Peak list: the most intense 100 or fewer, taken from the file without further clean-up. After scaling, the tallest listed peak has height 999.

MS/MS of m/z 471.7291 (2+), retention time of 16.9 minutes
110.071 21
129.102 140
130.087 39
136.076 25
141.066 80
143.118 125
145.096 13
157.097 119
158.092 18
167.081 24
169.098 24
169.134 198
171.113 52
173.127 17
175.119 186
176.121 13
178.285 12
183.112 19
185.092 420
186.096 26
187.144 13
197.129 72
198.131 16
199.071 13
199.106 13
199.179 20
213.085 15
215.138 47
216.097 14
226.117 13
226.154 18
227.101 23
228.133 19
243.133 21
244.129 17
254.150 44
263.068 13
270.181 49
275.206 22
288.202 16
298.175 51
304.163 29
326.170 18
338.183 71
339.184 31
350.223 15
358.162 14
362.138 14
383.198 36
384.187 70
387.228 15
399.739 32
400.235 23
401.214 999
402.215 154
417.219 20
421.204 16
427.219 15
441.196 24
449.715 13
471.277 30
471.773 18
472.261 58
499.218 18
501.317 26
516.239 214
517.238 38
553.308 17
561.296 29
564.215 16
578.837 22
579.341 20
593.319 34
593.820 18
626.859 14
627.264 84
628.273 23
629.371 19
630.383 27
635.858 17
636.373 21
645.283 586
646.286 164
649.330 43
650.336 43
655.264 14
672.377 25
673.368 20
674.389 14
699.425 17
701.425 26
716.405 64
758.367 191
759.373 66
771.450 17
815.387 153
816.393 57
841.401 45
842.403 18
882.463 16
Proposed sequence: (+26.02)-TGLEDPER
Probability correct: 0.85
Runners-up: none of these (prob. 0.15)
Modifications: an acetaldehyde adduct on the N-terminus | Calculated monoisotopic mass: 941.4454 Da | Error: -1.9 ppm | Bond coverage: 7 of 7 | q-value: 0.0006 | Protein match: Myosin-10 (Myh10, Q61879) | Taxon: Mus musculus | Precursor neutral mass: 941.444 Da | Residues whose order the peaks leave open: none
Labelled peaks:
y1	175.119
y2	304.163
y3	401.214
y4	516.239
y5	645.283
y6	758.367
y7	815.387
b2	185.092
b3	298.175
b4	427.219
y1-NH3	158.092
y3-NH3	384.187
y4-NH3	499.218
b2-H2O	167.081
a2	157.097
a3	270.181
int. GL-CO	143.118
int. GL	171.113
int. PE-CO	199.106
int. DP	213.085
int. LE-CO	215.138
int. PE	227.101
int. LE	243.133
int. LED	358.162
y1 isotope	176.121
b2 isotope	186.096
y3 isotope	402.215
y4 isotope	517.238
y5 isotope	646.286
y6 isotope	759.373
y7 isotope	816.393

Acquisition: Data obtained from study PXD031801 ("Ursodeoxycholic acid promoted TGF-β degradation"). Source species: Mus musculus. Protein digestion was performed with trypsin. For these measurements the instrument was Orbitrap Fusion Lumos and fragmentation was done by HCD.